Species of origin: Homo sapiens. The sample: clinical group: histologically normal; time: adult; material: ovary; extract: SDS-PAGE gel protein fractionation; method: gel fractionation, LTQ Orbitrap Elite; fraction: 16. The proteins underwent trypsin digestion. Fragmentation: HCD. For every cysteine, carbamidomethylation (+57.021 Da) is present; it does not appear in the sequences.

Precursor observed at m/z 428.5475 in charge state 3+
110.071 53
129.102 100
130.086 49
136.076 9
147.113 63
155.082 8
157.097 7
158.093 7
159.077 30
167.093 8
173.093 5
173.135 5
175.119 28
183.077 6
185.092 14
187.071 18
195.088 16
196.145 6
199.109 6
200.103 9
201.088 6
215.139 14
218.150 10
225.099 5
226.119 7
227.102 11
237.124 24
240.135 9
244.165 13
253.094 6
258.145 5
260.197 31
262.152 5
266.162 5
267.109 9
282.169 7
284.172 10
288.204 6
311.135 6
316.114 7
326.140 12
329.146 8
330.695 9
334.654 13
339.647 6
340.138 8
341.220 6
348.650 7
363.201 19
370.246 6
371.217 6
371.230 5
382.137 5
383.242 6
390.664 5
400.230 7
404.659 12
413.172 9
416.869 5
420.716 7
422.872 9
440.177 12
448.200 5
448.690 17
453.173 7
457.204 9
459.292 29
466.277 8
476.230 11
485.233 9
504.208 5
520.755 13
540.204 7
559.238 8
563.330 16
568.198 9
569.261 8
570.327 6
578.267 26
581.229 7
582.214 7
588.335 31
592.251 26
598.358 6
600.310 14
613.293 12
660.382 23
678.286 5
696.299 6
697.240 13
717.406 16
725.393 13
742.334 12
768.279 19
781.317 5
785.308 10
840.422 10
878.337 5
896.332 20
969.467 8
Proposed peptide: KDAEN(deam)HEAQLK
Probability: 0.99
Chemical formula: C53H86N16O21
Matched intensity: 51%
Bonds covered: 10 of 10
From protein: Nuclear migration protein nudC (NUDC, Q9Y266)
Residues: 123-133
Species: Homo sapiens
Observed mass: 1282.621 Da
Ion assignments: y1-18 (129.102); y1 (147.113); immonium H (110.071); y1-17 (130.086); y2 (260.197); y5 (588.335); y4 (459.292); y10^2+ (578.267); y6^2+ (363.201); b8^2+ (448.690); y9^2+ (520.755); y6 (725.393); b8-17^2+ (440.177); b7-17^2+ (404.659); b2-17 (227.102); y8-18^2+ (476.230); y7 (840.422); b7^2+ (413.172); p-17^3+ (422.872); y8^2+ (485.233); b6-17^2+ (340.138); internal EAQ (329.146); b5 (559.238); y8 (969.467); b10^2+ (569.261); internal DAE (316.114); b2-18 (226.119); b6^2+ (348.650); internal AEN(deam)H (453.173); y7^2+ (420.716); b6 (696.299); y5-18 (570.327); internal EAQ-18 (311.135); y3-18 (370.246); b6-18^2+ (339.647); y3-17 (371.230); b9-17^2+ (504.208); b6-18 (678.286); internal EN(deam)H (382.137)